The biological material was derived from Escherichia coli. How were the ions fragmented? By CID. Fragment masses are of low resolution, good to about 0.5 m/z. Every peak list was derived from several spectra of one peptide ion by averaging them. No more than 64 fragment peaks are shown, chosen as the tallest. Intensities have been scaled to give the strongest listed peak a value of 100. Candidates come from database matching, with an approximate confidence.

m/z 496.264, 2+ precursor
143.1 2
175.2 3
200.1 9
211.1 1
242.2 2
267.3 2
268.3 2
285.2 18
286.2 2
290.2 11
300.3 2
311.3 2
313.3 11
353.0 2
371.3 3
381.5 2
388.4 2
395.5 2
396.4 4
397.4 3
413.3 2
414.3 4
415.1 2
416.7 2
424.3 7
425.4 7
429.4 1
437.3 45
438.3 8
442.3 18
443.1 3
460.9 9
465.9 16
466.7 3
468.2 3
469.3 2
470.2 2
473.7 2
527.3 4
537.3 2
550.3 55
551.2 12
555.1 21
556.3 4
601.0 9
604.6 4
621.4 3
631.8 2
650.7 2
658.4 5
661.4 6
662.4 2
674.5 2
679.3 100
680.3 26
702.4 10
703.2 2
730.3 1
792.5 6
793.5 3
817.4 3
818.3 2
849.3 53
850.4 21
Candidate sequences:
* AAGLELFDR: 99%
Elemental formula: C44H70N12O14 | Theoretical neutral mass: 990.5134 Da | Protein match: Phosphopentomutase (deoB, P0A6K6) | Location: 319-327 | Protein's organism: Escherichia coli
Ions assigned: y1 (175.2), b3 (200.1), a4 (285.2), y2 (290.2), b4 (313.3), a5 (414.3), b5-H2O (424.3), y3 (437.3), y3 13C (438.3), b5 (442.3), b5 13C (443.1), y8²⁺ (460.9), a6 (527.3), b6-H2O (537.3), y4 (550.3), y4 13C (551.2), b6 (555.1), y5-H2O (661.4), y5 (679.3), y5 13C (680.3), b7 (702.4), y6 (792.5), y6 13C (793.5), b8 (817.4), b8 13C (818.3), y7 (849.3), y7 13C (850.4)